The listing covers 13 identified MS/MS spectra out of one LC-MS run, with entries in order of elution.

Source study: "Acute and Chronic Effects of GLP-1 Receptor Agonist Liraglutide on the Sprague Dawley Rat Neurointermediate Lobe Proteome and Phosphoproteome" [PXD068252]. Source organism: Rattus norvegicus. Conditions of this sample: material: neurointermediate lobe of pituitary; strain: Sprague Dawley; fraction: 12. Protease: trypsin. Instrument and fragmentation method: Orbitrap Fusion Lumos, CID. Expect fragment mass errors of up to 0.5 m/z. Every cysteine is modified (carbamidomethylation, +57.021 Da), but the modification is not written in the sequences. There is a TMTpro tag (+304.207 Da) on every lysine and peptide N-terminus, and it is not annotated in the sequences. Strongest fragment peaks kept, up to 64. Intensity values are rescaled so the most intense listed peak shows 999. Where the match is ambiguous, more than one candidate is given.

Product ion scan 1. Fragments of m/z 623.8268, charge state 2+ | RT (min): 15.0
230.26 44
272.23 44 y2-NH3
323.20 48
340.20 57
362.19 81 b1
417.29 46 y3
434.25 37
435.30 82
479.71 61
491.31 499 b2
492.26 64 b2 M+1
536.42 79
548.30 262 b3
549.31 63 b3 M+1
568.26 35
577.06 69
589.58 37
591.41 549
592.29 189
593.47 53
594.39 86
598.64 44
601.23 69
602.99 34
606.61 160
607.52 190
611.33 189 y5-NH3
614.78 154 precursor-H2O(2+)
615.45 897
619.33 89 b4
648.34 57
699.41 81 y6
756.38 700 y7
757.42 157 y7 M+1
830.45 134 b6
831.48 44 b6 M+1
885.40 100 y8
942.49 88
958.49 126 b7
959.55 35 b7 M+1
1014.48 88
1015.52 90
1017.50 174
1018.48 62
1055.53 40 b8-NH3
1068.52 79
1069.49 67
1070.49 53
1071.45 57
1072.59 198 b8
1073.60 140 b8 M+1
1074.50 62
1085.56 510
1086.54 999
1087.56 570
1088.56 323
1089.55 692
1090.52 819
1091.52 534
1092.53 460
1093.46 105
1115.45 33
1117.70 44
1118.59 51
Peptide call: GEGAPNQNR
Posterior probability: 99%
Also possible: none found
Bond coverage: 7 of 8; Order not shown by the fragments: P5-N6

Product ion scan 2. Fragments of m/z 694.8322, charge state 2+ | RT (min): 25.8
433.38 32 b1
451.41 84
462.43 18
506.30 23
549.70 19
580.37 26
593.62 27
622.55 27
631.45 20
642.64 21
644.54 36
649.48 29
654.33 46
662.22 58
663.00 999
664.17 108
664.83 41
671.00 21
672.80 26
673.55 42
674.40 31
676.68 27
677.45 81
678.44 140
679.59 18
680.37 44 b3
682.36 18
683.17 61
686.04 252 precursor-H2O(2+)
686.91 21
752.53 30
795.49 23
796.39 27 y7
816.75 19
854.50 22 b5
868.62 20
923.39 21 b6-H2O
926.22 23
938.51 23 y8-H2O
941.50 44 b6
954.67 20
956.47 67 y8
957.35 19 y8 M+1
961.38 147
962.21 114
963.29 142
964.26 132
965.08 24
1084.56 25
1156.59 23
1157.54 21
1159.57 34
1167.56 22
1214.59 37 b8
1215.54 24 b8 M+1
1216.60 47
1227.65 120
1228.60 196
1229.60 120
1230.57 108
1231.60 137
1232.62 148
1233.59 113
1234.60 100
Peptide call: QCSSSSWSR
Posterior probability: 99%
Also possible: none found
Bond coverage: 6 of 8; Order not shown by the fragments: W7-S8

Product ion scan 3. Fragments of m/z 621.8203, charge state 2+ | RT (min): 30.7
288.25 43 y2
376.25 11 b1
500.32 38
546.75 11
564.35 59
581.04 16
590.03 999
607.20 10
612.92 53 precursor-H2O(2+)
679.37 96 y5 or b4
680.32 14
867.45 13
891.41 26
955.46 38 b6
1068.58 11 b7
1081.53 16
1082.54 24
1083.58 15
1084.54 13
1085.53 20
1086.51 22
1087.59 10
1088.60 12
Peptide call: ATSDM[Oxidation]ELR
Posterior probability: 99%
Also possible: none found
Bond coverage: 3 of 7; Order not shown by the fragments: T2-E6

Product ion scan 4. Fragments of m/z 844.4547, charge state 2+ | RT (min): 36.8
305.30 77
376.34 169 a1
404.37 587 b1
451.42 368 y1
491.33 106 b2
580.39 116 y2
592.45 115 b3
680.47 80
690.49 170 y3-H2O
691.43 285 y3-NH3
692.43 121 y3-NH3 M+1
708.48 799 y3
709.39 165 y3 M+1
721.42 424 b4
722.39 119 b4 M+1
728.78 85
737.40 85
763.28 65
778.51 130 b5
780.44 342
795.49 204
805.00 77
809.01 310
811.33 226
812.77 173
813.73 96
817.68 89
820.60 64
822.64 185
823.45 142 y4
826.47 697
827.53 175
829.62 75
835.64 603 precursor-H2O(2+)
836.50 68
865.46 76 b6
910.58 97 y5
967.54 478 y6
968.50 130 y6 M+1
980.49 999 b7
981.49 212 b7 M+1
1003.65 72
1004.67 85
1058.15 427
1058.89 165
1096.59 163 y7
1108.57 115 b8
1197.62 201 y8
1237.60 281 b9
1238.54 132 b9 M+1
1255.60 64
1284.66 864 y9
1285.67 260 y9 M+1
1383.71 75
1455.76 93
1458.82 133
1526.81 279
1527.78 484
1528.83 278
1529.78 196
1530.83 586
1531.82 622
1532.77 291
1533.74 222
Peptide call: VSTEGSDQEK
Posterior probability: 99%
Also possible: none found
Bond coverage: 9 of 9; Order not shown by the fragments: none

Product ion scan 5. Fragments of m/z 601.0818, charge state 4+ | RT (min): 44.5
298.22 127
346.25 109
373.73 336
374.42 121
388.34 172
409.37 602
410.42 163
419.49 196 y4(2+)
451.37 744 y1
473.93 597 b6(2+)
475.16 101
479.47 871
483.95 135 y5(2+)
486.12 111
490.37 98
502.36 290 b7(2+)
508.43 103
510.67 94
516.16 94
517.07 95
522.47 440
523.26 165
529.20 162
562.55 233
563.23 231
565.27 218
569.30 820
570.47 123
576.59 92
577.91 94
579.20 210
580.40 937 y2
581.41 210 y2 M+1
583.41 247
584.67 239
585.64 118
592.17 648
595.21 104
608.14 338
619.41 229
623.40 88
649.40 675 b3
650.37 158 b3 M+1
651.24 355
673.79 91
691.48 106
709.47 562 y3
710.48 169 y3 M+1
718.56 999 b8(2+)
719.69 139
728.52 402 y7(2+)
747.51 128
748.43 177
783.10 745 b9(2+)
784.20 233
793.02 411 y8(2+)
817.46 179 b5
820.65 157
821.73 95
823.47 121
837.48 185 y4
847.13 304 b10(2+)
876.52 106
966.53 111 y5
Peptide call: TENPAEGKEQEEK
Posterior probability: 99%
Also possible: none found
Bond coverage: 9 of 12; Order not shown by the fragments: T1-N3, P4-A5

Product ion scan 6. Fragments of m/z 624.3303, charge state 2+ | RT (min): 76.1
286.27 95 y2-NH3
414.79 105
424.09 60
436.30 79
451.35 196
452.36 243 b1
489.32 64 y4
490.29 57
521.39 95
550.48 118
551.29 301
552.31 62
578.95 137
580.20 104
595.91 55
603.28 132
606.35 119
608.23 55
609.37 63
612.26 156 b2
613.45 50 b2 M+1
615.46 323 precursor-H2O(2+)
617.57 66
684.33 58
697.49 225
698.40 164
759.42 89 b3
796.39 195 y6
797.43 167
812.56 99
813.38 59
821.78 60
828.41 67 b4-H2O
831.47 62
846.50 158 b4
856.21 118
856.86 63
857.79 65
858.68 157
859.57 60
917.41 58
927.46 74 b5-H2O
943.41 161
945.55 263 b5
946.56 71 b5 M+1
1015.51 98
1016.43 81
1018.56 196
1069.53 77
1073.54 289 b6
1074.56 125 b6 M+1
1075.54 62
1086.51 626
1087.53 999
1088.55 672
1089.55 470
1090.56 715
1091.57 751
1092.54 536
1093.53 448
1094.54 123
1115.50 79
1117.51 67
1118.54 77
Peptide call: FCFSVQR
Posterior probability: 90%
Also possible: none found
Bond coverage: 6 of 6; Order not shown by the fragments: none

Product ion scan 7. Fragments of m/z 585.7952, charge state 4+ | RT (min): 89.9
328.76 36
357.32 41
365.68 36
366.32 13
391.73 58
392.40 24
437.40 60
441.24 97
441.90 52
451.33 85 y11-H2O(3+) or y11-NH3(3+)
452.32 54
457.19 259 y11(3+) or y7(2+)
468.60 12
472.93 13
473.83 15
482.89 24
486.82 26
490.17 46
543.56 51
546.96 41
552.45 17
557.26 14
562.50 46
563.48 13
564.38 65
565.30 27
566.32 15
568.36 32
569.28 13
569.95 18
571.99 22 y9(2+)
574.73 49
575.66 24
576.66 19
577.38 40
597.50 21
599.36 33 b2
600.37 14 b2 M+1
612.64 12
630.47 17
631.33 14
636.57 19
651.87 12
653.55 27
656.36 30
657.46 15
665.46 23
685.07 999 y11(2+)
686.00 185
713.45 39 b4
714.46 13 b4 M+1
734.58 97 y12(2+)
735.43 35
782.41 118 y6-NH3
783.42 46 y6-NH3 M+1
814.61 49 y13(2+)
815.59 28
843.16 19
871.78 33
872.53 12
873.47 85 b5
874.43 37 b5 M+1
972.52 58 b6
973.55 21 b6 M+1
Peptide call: FFGGCVPEMVLTHDDRR
Posterior probability: 99%
Also possible: none found
Bond coverage: 5 of 16; Order not shown by the fragments: F1-F2, P7-E8, M9-R17

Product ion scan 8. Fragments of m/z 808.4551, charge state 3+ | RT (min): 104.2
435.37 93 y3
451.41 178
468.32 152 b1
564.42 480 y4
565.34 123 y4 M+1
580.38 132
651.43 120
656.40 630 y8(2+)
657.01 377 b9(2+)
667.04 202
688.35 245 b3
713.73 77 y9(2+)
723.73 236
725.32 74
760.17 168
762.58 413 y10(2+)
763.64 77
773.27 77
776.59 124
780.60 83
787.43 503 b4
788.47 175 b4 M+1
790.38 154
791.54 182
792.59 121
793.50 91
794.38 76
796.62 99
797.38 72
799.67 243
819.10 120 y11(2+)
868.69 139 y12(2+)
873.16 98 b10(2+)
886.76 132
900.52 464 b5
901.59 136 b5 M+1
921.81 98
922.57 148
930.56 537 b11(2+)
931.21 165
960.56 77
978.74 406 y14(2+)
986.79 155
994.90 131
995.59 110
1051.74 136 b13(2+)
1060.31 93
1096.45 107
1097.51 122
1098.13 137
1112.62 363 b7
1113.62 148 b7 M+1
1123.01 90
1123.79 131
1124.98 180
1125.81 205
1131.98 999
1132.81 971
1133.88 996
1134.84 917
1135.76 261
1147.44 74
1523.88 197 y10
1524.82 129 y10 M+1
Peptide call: YGYVLPDVTKDELFR
Posterior probability: 99%
Also possible: none found
Bond coverage: 11 of 14; Order not shown by the fragments: G2-Y3, V8-T9, F14-R15

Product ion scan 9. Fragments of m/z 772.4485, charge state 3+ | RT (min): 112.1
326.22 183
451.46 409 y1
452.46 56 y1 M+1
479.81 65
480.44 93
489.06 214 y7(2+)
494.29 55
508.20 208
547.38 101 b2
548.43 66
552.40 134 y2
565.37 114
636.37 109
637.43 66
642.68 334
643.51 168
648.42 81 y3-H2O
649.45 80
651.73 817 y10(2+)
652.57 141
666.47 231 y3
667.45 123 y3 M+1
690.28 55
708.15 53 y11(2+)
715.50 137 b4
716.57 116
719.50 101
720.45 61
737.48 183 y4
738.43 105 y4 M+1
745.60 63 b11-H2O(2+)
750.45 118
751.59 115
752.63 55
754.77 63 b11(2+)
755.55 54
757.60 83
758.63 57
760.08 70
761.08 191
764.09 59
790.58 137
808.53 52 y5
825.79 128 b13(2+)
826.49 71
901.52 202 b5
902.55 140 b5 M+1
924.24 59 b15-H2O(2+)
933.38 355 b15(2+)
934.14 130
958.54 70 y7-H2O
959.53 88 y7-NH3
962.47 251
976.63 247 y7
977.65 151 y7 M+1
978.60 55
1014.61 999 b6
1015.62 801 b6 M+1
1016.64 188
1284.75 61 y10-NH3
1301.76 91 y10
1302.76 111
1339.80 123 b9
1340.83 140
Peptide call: EIPAWIPLDPAAANTK
Posterior probability: 99%
Also possible: none found
Bond coverage: 10 of 15; Order not shown by the fragments: E1-I2, P3-A4, P7-D9, P10-A11

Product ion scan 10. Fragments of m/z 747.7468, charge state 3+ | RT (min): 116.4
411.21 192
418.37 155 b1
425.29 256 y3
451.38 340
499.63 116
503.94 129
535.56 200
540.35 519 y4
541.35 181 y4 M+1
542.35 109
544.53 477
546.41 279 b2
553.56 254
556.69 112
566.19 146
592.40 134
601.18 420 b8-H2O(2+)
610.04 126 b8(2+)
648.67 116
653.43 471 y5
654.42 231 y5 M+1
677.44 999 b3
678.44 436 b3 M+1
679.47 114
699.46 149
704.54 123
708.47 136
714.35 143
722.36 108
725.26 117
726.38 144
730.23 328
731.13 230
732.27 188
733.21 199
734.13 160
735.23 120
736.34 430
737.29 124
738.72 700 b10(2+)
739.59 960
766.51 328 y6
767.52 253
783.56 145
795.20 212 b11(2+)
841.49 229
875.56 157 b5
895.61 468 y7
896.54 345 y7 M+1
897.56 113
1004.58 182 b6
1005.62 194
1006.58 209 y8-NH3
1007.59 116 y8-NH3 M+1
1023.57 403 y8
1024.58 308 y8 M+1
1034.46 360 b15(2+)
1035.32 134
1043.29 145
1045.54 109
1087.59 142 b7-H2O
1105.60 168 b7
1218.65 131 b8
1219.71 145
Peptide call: IQMPTETLQELLDLHR
Posterior probability: 99%
Also possible: none found
Bond coverage: 13 of 15; Order not shown by the fragments: P4-T5, L14-H15

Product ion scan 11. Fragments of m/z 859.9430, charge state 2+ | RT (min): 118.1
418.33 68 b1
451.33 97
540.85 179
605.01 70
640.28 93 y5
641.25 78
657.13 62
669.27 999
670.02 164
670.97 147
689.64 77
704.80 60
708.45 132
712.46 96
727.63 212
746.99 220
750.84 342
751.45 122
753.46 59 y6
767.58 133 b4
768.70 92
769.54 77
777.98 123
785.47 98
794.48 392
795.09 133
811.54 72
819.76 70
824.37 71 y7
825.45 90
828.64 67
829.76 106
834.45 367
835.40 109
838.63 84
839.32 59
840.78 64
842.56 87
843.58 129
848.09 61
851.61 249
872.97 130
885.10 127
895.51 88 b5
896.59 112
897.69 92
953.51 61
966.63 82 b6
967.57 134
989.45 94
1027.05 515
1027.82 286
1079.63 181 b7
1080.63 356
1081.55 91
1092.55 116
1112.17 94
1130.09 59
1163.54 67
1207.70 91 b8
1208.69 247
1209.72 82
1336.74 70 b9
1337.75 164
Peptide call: LFMAQALQEYSN
Posterior probability: 90%
Also possible: none found
Bond coverage: 7 of 11; Order not shown by the fragments: F2-A4, Y10-N12

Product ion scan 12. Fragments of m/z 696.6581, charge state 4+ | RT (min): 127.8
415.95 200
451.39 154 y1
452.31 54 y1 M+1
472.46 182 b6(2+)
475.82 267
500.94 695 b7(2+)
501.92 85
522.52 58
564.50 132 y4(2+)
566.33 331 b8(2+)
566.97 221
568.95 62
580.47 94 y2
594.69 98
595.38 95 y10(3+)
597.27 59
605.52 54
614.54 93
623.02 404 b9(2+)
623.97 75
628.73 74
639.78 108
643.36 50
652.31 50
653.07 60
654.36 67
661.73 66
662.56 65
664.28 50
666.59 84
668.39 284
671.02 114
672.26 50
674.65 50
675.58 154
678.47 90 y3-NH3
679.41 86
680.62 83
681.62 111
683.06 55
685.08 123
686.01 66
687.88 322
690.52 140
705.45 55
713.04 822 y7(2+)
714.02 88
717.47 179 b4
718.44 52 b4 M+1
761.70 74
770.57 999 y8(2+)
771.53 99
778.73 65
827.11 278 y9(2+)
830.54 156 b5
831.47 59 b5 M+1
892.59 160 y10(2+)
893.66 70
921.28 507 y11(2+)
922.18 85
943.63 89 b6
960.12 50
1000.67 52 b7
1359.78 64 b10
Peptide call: DLAILLGMLDPAEKDEK
Posterior probability: 99%
Also possible: none found
Bond coverage: 10 of 16; Order not shown by the fragments: D1-I4, P11-E13, K14-D15

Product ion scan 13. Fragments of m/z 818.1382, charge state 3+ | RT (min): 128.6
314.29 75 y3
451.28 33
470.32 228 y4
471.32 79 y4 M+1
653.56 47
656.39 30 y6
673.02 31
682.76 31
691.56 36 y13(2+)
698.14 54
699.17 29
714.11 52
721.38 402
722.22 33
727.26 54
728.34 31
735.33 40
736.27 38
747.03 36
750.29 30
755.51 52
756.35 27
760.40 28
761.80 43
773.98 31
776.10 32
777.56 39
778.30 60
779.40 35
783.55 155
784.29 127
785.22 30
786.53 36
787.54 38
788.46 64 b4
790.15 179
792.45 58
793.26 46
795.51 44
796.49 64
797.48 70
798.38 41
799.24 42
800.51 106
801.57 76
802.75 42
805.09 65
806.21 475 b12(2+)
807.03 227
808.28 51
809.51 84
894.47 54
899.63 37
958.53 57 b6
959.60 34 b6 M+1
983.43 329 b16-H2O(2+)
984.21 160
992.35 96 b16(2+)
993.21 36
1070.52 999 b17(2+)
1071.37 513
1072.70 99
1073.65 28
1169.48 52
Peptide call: LQELGLLPLLTDEGSVRPTP
Posterior probability: 90%
Also possible: none found
Bond coverage: 7 of 19; Order not shown by the fragments: L1-L4, G5-L6, P8-D12, E13-G14, S15-V16, P18-P20